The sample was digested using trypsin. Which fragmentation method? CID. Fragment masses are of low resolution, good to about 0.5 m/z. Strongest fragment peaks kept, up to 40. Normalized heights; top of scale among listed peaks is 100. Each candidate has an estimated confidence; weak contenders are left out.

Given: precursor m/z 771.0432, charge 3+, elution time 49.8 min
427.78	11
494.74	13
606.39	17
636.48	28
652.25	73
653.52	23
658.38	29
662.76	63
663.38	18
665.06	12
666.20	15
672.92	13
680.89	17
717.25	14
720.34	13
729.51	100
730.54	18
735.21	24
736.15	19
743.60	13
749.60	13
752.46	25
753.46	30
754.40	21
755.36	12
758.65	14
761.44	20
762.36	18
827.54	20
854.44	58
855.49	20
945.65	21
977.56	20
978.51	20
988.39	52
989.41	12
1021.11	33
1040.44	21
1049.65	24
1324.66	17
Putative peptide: NVAAGDKEPEFLGEPVPADEAR - fairly confident
Modifications: none | Molecular formula: C100H155N27O36 | Calculated mass: 2310.1128 Da | Error: -2.2 ppm | Backbone bonds with an ion: 6 of 21 | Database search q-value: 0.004 | Residues whose order the peaks leave open: N1-V2, G5-L12, P15-V16, P17-R22
Identified fragments:
427.78	11 = y8(2+)
494.74	13 = ?
606.39	17 = ?
636.48	28 = b12(2+)
652.25	73 = ?
653.52	23 = ?
658.38	29 = y6
662.76	63 = ?
663.38	18 = ?
665.06	12 = b13(2+)
666.20	15 = ?
672.92	13 = ?
680.89	17 = ?
717.25	14 = ?
720.34	13 = b14-18(2+)
729.51	100 = b14(2+)
730.54	18 = ?
735.21	24 = ?
736.15	19 = ?
743.60	13 = ?
749.60	13 = ?
752.46	25 = ?
753.46	30 = ?
754.40	21 = ?
755.36	12 = ?
758.65	14 = ?
761.44	20 = ?
762.36	18 = ?
827.54	20 = b16(2+)
854.44	58 = y8
855.49	20 = y8 M+1
945.65	21 = ?
977.56	20 = ?
978.51	20 = y18(2+)
988.39	52 = ?
989.41	12 = ?
1021.11	33 = ?
1040.44	21 = y10
1049.65	24 = y20(2+)
1324.66	17 = ?